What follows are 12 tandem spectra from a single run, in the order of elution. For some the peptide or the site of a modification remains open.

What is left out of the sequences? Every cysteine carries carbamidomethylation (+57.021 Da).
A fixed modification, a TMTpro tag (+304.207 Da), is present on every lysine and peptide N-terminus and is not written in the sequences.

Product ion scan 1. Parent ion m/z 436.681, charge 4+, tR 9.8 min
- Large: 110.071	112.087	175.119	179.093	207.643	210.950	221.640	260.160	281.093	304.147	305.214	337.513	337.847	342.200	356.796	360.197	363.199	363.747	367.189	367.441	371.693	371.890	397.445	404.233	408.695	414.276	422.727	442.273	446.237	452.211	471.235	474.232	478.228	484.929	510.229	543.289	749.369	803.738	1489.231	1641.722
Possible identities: {"HSHS[Phospho]HS[Phospho]PM[Oxidation]STR": "45%", "HS[Phospho]HSHS[Phospho]PM[Oxidation]STR": "35%", "HS[Phospho]HS[Phospho]HSPM[Oxidation]STR": "15%"}
The fragments leave the site open.
Labelled peaks, taking the likeliest candidate: Imm-H = 110.071, Imm-R-NH3 = 112.087, y1 = 175.119, b1^2 = 221.640, y5^2 = 304.147, whole tag = 305.214, y3 = 363.199, a1 = 414.276, b1 = 442.273, y4-CH4SO = 446.237, y4 = 510.229, y5-CH4SO = 543.289

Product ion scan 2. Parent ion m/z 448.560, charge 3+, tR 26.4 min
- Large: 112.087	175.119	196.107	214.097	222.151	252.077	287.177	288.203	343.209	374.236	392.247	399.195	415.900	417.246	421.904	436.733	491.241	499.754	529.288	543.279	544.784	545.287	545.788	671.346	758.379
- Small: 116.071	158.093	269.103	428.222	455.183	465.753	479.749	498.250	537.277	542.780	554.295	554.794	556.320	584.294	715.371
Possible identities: {"S[Phospho]PSDRELR": "95%"}
Modifications: phosphorylation on S1 | Chemical formula: C46[13C]7H92N15[15N]2O21P | Calculated mass: 1342.6567 Da | Backbone bonds with an ion: 5 of 7
Labelled peaks: Imm-R-NH3 = 112.087, y1-NH3 = 158.093, y1 = 175.119, y4^2 = 287.177, y2 = 288.203, precursor-H3PO4^3 = 415.900, y3 = 417.246, y7-NH3^2 = 428.222, y7^2 = 436.733, b6-H3PO4^2 = 479.749, y4-NH3 = 556.320, y5-NH3 = 671.346, y6-NH3 = 758.379

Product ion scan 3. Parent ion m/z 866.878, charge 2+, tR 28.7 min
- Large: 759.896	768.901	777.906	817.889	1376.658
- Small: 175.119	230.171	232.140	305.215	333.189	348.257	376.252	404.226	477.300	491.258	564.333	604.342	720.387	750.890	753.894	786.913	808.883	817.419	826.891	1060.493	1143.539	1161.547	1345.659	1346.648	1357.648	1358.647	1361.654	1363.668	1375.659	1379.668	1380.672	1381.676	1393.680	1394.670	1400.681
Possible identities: {"ATSS[Phospho]SSGS[Phospho]LSATGR": "25%", "ATSSS[Phospho]SGS[Phospho]LSATGR": "25%", "ATSSS[Phospho]S[Phospho]GSLSATGR": "20%", "ATSS[Phospho]SS[Phospho]GSLSATGR": "20%"}
The fragments leave the site open.
Labelled peaks, taking the likeliest candidate: y1 = 175.119, y2 = 232.140, whole tag = 305.215, y3 = 333.189, a1 = 348.257, b1 = 376.252, y4 = 404.226, b2 = 477.300, y5 = 491.258, b3 = 564.333, y6 = 604.342, b5-H3PO4 = 720.387, y9-H3PO4 = 817.419, precursor-H3PO4^2 = 817.889

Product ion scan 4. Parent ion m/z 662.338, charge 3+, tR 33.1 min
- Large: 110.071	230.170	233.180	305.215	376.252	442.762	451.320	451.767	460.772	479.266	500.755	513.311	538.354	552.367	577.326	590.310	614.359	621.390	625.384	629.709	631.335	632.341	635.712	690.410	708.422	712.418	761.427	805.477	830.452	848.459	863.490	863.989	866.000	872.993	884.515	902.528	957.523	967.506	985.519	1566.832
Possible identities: {"AHTFSHPPSS[Phospho]TK": "70%", "AHTFSHPPS[Phospho]STK": "15%", "AHTFSHPPSST[Phospho]K": "5%"}
The fragments leave the site open.
Labelled peaks, taking the likeliest candidate: Imm-H = 110.071, whole tag = 305.215, b1 = 376.252, y1 = 451.320, y6-H3PO4^2 = 451.767, y6^2 = 500.755, b2 = 513.311, y2 = 552.367, b8^2 = 590.310, b3 = 614.359, y3-H3PO4 = 621.390, y4-H3PO4 = 708.422, b4 = 761.427, y5-H3PO4 = 805.477, b5-H2O = 830.452, b5 = 848.459, y6-H3PO4 = 902.528, a6 = 957.523, b6-H2O = 967.506, b6 = 985.519

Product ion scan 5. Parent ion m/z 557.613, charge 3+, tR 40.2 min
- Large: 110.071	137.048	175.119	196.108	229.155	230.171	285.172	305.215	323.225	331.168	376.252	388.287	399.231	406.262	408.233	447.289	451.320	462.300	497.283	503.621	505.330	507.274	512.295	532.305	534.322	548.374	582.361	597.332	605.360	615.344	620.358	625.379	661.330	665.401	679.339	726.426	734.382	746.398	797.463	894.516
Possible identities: {"ASS[Phospho]M[Oxidation]PATLLHSR": "65%", "AS[Phospho]SM[Oxidation]PATLLHSR": "30%"}
The fragments leave the site open.
Labelled peaks, taking the likeliest candidate: Imm-H = 110.071, y1 = 175.119, whole tag = 305.215, b1 = 376.252, y7^2 = 399.231, y4 = 512.295, b3-H3PO4 = 532.305, y5 = 625.379, b4-H3PO4 = 679.339, y6 = 726.426, y7 = 797.463, y8 = 894.516

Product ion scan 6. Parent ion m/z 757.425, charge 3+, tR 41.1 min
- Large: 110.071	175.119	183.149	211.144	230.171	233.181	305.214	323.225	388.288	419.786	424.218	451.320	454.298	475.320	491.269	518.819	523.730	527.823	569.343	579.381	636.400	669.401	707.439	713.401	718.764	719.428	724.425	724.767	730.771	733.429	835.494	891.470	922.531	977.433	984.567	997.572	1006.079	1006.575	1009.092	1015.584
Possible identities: {"KTS[Phospho]ETLSQAGQK": "90%", "KTSET[Phospho]LSQAGQK": "5%"}
The fragments leave the site open.
Modifications: phosphorylation on S3 | Chemical formula: C76[13C]21H168N19[15N]6O33P | Calculated mass: 2269.2501 Da | Backbone bonds with an ion: 7 of 11
Labelled peaks, taking the likeliest candidate: whole tag = 305.214, b2^2 = 419.786, y1 = 451.320, b3-H3PO4^2 = 454.298, b4-H3PO4^2 = 518.819, b5-H3PO4^2 = 569.343, y2 = 579.381, y3 = 636.400, b7-H3PO4^2 = 669.401, y4 = 707.439, precursor-H3PO4^3 = 724.767, b8-H3PO4^2 = 733.429, y5 = 835.494, y6 = 922.531

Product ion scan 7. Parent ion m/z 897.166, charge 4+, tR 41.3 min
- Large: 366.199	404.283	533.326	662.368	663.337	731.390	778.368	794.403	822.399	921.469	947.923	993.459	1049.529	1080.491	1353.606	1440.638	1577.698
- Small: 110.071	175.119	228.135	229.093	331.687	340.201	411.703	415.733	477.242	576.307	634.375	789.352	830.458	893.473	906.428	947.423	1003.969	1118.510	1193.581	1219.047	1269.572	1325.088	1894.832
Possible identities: {"VEECVQTSNNNISTQHSCLSSQDSVNTSR": "99%"}
Modifications: only the fixed ones | Chemical formula: C135[13C]7H234N44[15N]2O58S2 | Calculated mass: 3584.6392 Da | Backbone bonds with an ion: 20 of 28
Labelled peaks: Imm-H = 110.071, y1 = 175.119, int. VQ = 228.135, int. NN = 229.093, b1 = 404.283, y4 = 477.242, b2 = 533.326, y5 = 576.307, a3 = 634.375, b3 = 662.368, y6 = 663.337, y7 = 778.368, y14^2 = 789.352, a4 = 794.403, b4 = 822.399, a5 = 893.473, y8 = 906.428, b5 = 921.469, y17^2 = 947.423, y17^2+i = 947.923, y9 = 993.459, y18^2 = 1003.969, b6 = 1049.529, y10 = 1080.491, y11 = 1193.581, y12 = 1353.606, y13 = 1440.638, y14 = 1577.698

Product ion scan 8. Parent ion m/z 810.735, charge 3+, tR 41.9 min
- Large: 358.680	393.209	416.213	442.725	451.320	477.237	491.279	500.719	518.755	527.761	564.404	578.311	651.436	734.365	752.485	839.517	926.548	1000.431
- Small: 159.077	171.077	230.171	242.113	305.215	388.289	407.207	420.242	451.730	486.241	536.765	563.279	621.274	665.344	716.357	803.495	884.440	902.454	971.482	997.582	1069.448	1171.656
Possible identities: {"DASSS[Phospho]PASTASSASSTSLK": "98%"}
Modifications: phosphorylation on S5 | Chemical formula: C84[13C]14H167N22[15N]4O42P | Calculated mass: 2429.1820 Da | Backbone bonds with an ion: 13 of 18
Labelled peaks: int. AS = 159.077, whole tag = 305.215, b1 = 420.242, y1 = 451.320, b2 = 491.279, y2 = 564.404, b3 = 578.311, y3 = 651.436, b4 = 665.344, b5-H3PO4 = 734.365, y4 = 752.485, y5 = 839.517, b7-H3PO4 = 902.454, y6 = 926.548, y7 = 997.582, b7 = 1000.431, b8-H2O = 1069.448, y9 = 1171.656

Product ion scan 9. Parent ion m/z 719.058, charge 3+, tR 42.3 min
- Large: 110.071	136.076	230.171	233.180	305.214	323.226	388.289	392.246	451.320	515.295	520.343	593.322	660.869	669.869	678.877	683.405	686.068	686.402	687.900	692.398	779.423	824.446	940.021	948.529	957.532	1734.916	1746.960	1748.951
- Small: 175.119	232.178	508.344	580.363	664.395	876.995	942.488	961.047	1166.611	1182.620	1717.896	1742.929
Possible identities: {"SSNVSYKYS[Phospho]K": "99%"}
Modifications: phosphorylation on S9 | Chemical formula: C75[13C]21H155N16[15N]6O30P | Calculated mass: 2154.1544 Da | Backbone bonds with an ion: 6 of 9
Labelled peaks: Imm-Y = 136.076, whole tag = 305.214, b1 = 392.246, y1 = 451.320, y2-H3PO4 = 520.343, b3 = 593.322, y3-H3PO4 = 683.405, precursor-H3PO4^3 = 686.402, b7^2 = 687.900, b5 = 779.423, b6 = 942.488

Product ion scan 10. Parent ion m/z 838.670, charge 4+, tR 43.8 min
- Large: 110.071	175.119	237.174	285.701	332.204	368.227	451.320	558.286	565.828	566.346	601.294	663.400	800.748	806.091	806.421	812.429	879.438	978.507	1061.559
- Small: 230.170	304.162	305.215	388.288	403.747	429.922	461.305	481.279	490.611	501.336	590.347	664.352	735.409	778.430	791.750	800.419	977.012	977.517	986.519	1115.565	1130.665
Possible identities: {"GVESSDVHPAPTVQQMSS[Phospho]PKPAEER": "70%", "GVESSDVHPAPTVQQMS[Phospho]SPKPAEER": "10%", "GVESSDVHPAPT[Phospho]VQQMSSPKPAEER": "5%"}
The fragments leave the site open.
Labelled peaks, taking the likeliest candidate: Imm-H = 110.071, y1 = 175.119, y2 = 304.162, whole tag = 305.215, b2 = 461.305, b8^2 = 558.286, y7^2 = 565.828, b3 = 590.347, y5 = 601.294, b6 = 879.438, b7 = 978.507, b8 = 1115.565

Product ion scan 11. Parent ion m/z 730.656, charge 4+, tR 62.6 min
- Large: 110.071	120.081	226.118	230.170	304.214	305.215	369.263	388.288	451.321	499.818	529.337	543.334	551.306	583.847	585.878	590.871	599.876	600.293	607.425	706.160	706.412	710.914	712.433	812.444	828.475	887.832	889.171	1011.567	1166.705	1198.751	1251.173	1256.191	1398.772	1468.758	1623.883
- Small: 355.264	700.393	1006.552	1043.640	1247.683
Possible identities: {"KFNSLPQYS[Phospho]PVTFDRK": "99%"}
Modifications: phosphorylation on S9 | Chemical formula: C113[13C]21H211N26[15N]6O37P | Calculated mass: 2918.5877 Da | Backbone bonds with an ion: 8 of 15
Labelled peaks: Imm-F = 120.081, int. PQ = 226.118, y2^2 = 304.214, whole tag = 305.215, b1^2 = 369.263, y1 = 451.321, b3^2 = 499.818, b4^2 = 543.334, y7^2 = 583.847, b5-H2O^2 = 590.871, b5^2 = 599.876, y2 = 607.425, precursor-H3PO4^4 = 706.160, precursor-H3PO4^4+i = 706.412, b7^2 = 712.433, y11-H3PO4^2 = 812.444, b9-H3PO4^2 = 828.475, b5 = 1198.751, y9-H3PO4 = 1398.772, y11-H3PO4 = 1623.883

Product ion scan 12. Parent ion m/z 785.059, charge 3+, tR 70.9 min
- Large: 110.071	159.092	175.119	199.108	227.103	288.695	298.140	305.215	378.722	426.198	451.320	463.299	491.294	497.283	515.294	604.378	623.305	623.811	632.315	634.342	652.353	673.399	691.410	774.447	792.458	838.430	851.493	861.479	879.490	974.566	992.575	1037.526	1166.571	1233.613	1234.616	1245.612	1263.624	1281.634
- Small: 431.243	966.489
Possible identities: {"WLSTSIPEAQWHS[Phospho]SLAR": "50%", "WLSTSIPEAQWHSS[Phospho]LAR": "45%"}
The fragments leave the site open.
Labelled peaks, taking the likeliest candidate: Imm-H = 110.071, Imm-W = 159.092, y1 = 175.119, int. PE-CO = 199.108, int. PE = 227.103, int. PEA = 298.140, whole tag = 305.215, int. PEAQ = 426.198, a1 = 463.299, b1 = 491.294, y5-H3PO4 = 515.294, b2 = 604.378, y11-H3PO4^2 = 632.315, y6-H3PO4 = 652.353, b3-H2O = 673.399, b3 = 691.410, b4-H2O = 774.447, b4 = 792.458, y7-H3PO4 = 838.430, a5 = 851.493, b5-H2O = 861.479, b5 = 879.490, y8-H3PO4 = 966.489, b6-H2O = 974.566, b6 = 992.575, y9-H3PO4 = 1037.526, y10-H3PO4 = 1166.571, y11-H3PO4 = 1263.624

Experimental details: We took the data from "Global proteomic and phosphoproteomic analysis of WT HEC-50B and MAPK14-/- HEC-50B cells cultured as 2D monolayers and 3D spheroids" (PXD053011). Organism of origin: Homo sapiens. The sample: strain: HEC-50B; material: cells; time: 12 days culture; extract: phosphopeptides (Fe-NTA enrichment); mixed conditions: wild type and MAPK14 knockout, 2D monolayer and 3D spheroid; fraction: 3. Protease for the digest: trypsin. Mass spectrometer Orbitrap Exploris 480, fragmentation HCD.